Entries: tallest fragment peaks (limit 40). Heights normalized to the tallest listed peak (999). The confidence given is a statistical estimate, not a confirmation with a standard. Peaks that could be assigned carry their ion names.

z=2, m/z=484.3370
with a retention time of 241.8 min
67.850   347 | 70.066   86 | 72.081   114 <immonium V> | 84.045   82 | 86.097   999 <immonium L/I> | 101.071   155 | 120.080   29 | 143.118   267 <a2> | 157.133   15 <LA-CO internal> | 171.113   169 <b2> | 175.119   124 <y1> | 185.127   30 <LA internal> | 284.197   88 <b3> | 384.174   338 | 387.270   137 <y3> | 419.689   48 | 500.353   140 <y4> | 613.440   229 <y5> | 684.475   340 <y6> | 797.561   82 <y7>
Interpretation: GLLALLLVR (99%)
Modifications: none
Error: +0.5 ppm
Share of listed intensity explained: 72%
Cleavages seen: 6 of 8
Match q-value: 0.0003
Protein's organism: Pseudomonas putida
Neutral mass: 966.659 Da
Order not shown by the fragments: G1-L2, L7-V8

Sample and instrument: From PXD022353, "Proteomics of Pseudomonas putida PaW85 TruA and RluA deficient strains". The sample comes from Pseudomonas putida KT2440. Sample details: strain: PaW85 (KT2440 isogenic); material: whole cells; genotype: truA deletion; medium: M9 glucose + casamino acids; time: mid-log phase. Digestion of the proteins employed trypsin. Acquired on LTQ Orbitrap XL.